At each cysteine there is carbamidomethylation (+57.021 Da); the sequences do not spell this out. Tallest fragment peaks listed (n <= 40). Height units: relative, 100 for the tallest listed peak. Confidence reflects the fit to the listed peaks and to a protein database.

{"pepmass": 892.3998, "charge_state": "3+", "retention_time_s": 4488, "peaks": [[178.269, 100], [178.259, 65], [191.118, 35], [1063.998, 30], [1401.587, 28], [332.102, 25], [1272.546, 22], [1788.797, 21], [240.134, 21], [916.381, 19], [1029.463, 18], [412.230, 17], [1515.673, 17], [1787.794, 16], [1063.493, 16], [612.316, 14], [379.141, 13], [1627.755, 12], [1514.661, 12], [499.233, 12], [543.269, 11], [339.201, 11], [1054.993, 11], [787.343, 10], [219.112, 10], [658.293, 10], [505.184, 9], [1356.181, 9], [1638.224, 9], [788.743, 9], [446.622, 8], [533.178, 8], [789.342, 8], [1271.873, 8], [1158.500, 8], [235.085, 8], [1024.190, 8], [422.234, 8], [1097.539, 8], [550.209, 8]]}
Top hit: AFCGNPAAVCLLENELEEDMHQK
Est. probability: 99%
PTMs: only the fixed ones
Chemical formula: C112H175N31O39S3
Calculated monoisotopic mass: 2674.1826 Da
Precursor error: -1.9 ppm
Intensity explained: 64%
Bond coverage: 16 of 22
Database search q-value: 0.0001
From protein: Phenazine biosynthesis-like domain-containing protein (PBLD, A0A096P534)
Annotated peaks: 191.118: a2, 219.112: b2, 240.134: int(PAA), 332.102: int(CGN), 339.201: int(PAAV), 379.141: b3, 412.230: y3, 499.233: int(PAAVC), 533.178: b5-NH3, 543.269: y4, 550.209: b5, 612.316: int(PAAVCL), 658.293: y5, 787.343: y6, 789.342: b8, 916.381: y7, 1029.463: y8, 1054.993: y18-NH3^2, 1063.493: y18^2, 1063.998: y18^2 iso1, 1158.500: y9, 1272.546: y10, 1401.587: y11, 1514.661: y12, 1515.673: y12 iso1, 1627.755: y13, 1787.794: y14, 1788.797: y14 iso1

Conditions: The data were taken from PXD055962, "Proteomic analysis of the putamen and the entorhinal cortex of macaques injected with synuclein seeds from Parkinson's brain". Recorded for this sample: organism: Papio (baboon). The proteins underwent trypsin digestion. Precursors were fragmented using HCD; instrument: Orbitrap Fusion Lumos.